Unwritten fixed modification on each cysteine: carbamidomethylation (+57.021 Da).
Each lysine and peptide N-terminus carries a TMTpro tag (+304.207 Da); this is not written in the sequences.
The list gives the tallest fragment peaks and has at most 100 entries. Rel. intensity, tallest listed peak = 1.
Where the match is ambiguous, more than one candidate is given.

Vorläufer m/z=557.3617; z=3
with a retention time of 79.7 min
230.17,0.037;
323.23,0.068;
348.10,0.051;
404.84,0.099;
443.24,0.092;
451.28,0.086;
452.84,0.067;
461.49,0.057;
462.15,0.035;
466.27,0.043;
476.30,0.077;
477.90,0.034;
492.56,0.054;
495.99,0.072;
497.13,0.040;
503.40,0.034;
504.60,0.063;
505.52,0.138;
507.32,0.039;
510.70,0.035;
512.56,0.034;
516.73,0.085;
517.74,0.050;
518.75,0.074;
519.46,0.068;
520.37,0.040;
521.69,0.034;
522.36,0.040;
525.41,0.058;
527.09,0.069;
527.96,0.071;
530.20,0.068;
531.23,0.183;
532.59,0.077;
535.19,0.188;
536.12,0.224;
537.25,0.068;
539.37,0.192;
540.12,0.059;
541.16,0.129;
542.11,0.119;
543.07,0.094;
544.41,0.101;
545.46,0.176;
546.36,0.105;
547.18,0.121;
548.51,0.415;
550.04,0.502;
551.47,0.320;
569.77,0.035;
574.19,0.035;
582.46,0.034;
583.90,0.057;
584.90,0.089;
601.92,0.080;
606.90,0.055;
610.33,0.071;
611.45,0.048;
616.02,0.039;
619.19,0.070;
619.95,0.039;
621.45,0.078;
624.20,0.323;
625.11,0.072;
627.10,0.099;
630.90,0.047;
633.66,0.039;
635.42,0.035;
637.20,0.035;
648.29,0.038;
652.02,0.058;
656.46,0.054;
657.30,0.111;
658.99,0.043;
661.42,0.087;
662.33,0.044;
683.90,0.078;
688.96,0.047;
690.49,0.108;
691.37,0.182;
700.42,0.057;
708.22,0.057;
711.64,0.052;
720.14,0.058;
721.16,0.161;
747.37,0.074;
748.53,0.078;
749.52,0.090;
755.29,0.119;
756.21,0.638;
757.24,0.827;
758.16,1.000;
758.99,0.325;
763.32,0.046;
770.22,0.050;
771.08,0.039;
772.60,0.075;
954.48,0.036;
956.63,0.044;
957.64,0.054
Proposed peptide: KANSPLK - 45%
What each peak is:
  404.84 b2++
  451.28 y1
  505.52 b4++
  551.47 precursor-H2O+++
  661.42 y3
  662.33 y3 iso1
  748.53 y4

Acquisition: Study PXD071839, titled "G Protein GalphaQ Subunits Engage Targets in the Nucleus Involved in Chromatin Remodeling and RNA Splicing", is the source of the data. organism=Homo sapiens. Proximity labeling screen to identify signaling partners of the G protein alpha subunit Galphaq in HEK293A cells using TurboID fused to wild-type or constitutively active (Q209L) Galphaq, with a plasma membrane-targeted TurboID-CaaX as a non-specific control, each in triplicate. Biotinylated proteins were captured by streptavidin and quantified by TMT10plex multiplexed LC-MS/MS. Digestion: trypsin. Fragmentation was carried out by CID, with Orbitrap Fusion as the instrument. Fragment m/z values are accurate only to about 0.5.